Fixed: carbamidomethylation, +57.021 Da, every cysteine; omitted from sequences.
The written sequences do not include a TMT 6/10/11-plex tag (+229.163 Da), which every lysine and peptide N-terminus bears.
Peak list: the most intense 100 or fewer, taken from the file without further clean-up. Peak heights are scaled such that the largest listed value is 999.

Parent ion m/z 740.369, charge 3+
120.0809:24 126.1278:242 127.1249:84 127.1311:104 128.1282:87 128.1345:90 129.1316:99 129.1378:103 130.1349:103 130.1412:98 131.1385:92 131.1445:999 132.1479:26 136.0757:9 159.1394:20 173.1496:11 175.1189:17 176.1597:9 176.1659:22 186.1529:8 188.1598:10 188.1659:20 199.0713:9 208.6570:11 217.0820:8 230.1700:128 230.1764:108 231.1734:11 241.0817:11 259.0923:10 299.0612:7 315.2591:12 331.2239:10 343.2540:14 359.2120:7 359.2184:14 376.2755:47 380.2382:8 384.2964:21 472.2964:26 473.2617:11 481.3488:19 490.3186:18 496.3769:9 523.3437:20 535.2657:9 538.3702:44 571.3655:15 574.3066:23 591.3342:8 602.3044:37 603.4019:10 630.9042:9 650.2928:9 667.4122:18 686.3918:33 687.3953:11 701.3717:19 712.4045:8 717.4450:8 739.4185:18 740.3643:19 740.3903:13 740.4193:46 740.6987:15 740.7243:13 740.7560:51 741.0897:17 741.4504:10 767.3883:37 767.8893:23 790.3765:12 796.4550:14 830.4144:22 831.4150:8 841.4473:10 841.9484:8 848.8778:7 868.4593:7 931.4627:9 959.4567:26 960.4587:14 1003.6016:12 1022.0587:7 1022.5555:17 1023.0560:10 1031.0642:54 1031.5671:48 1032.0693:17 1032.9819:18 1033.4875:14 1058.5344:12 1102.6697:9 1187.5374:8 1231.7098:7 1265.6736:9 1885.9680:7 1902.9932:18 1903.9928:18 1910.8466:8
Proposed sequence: ESQSEREEFESEFK
Chance of being right: 0.90
Other contenders: -
PTMs: only the fixed ones; Formula: C90[13C]8H149N21[15N]2O35; Monoisotopic mass: 2218.0796 Da; Matched intensity: 65%; Bond coverage: 6 of 13; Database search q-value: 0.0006; Protein match: Serine/threonine-protein kinase MRCK alpha (CDC42BPA, Q5VT25); Protein's organism: Homo sapiens; Measured neutral mass: 2218.085 Da; Residues whose order the peaks leave open: S2-Q3, S4-E5, R6-F9, E10-E12
Annotated peaks: 376.2755 y1, 523.3437 y2, 868.4593 y5, 359.2120 b1, 574.3066 b3, 790.3765 b5, 848.8778 b12(2+), 1187.5374 b8-NH3, 740.3643 precursor(3+), 120.0809 imm. F, 230.1700 cleaved tag, 126.1278 reporter ion, 127.1249 reporter ion, 127.1311 reporter ion, 128.1282 reporter ion, 128.1345 reporter ion, 129.1316 reporter ion, 129.1378 reporter ion, 130.1349 reporter ion, 130.1412 reporter ion, 131.1385 reporter ion, 131.1445 reporter ion, 132.1479 reporter ion M+1, 231.1734 cleaved tag M+1, 740.6987 precursor(3+) M+1

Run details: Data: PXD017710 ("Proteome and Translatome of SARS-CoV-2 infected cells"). Source organism: Homo sapiens. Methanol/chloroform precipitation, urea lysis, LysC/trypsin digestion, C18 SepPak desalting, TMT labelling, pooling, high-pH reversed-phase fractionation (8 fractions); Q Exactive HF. Conditions of this sample: run type: fraction series; material: cells; fraction: 1. The enzyme used for digestion was trypsin. Acquired on Q Exactive HF with HCD.